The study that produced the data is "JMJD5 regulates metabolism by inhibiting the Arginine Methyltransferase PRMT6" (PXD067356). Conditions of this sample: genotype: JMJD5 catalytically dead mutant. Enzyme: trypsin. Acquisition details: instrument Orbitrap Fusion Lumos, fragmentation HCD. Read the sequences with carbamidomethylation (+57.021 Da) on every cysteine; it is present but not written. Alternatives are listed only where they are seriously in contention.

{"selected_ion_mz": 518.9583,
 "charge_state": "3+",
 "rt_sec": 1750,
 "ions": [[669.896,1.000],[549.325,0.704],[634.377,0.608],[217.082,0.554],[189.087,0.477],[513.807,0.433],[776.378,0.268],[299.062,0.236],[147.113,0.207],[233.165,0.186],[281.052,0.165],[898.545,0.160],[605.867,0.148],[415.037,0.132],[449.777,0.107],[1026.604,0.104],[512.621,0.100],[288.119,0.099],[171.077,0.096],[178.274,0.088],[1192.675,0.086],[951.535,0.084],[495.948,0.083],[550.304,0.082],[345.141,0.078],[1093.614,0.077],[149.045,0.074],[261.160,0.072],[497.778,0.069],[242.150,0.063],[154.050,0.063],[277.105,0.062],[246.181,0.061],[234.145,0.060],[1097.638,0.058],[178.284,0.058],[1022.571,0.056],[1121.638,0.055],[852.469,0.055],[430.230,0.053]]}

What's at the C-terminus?
Residue: lysine (K).

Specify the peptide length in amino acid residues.
Length: 17 residues.

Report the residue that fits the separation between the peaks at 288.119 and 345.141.
The gap is 57.022, which matches glycine (G), residue mass 57.021.

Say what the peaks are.
147.113 y1 +K
246.181 y2 +V
898.545 y9
449.777 y9(2+)
1026.604 y11 +GA
513.807 y11(2+)
1097.638 y12 +A
549.325 y12(2+)
605.867 y13(2+) +L
634.377 y14(2+) +G
669.896 y15(2+) +A
217.082 b2 +SE
288.119 b3 +A
345.141 b4 +G
189.087 a2
242.150 int. AGL

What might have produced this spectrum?
SEAGLAGAPARAVSAVK
Estimated confidence: firm, 99%

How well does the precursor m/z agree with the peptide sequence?
Theoretical m/z = 518.9581, thus error = +0.3 ppm.

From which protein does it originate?
AP-3 complex subunit sigma-1 (AP3S1, Q92572, Homo sapiens), residues 150 to 166.